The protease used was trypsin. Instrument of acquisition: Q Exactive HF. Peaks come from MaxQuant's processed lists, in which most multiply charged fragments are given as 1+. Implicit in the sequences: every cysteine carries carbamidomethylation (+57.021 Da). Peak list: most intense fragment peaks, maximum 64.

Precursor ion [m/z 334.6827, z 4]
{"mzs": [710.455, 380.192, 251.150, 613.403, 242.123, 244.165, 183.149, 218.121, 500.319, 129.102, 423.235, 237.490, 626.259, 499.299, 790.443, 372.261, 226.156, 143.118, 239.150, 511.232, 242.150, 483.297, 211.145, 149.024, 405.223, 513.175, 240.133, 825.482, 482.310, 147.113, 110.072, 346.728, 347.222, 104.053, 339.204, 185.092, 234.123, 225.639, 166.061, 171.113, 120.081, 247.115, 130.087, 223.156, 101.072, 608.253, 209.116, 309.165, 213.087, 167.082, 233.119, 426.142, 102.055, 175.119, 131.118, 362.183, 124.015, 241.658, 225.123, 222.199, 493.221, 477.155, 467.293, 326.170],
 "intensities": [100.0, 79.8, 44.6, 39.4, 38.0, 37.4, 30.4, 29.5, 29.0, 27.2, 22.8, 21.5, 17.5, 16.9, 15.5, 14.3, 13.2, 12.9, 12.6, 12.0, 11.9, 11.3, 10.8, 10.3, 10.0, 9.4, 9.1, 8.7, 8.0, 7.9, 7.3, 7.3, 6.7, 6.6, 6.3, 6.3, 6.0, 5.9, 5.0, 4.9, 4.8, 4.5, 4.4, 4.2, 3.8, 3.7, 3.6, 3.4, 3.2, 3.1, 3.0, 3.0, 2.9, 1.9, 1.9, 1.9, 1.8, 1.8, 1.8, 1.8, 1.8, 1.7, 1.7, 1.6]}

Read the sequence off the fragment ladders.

The neutral mass is 1334.702 Da for the 4+ precursor at m/z 334.6827.

y series, read from the C-terminus, starting from water plus a proton (19.018):
y1 147.113: +128.095 = K
y2 244.165: +97.052 = P
y3 372.261: +128.096 = K
y4 500.319: +128.058 = Q
y5 613.403: +113.084 = L/I
y6 710.455: +97.052 = P
y7 825.482: +115.027 = D
Taking the last y ion from MH+ leaves 510.23 = an unassigned stretch

b ions: N-terminus first, starting mass one proton (1.007):
b2 251.150: +250.143 = a gap that may be H + L/I (this step gives no order)
b3 380.192: +129.042 = E
b4 511.232: +131.040 = M
b5 626.259: +115.027 = D

Reading, N- to C-terminus: [250.143]EMDPLQKPK (unresolved stretches are given as masses). Mass does not tell L from I, so L stands for either.

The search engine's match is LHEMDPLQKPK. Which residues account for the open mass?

- LH: calculated 250.143, observed 250.143
Calculated mass 1334.702 Da; observed 1334.702 Da.

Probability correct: 99%
Peak identities:
  101.072 Q immonium
  102.055 E immonium
  104.053 M immonium
  110.072 H immonium
  129.102 y1-H2O
  130.087 y1-NH3
  147.113 y1
  183.149 int. PL-CO
  185.092 int. DP-CO
  211.145 int. PL
  213.087 int. DP
  223.156 a2
  226.156 y2-H2O
  237.490 y6+++
  242.150 y4-NH3++
  244.165 y2
  247.115 b4-H2O++
  251.150 b2
  326.170 int. DPL
  339.204 int. PLQ
  347.222 y6-NH3++
  362.183 b3-H2O
  372.261 y3
  380.192 b3
  482.310 y4-H2O
  483.297 y4-NH3
  493.221 b4-H2O
  500.319 y4
  511.232 b4
  513.175 int. HEMD
  608.253 b5-H2O
  613.403 y5
  626.259 b5
  710.455 y6
  825.482 y7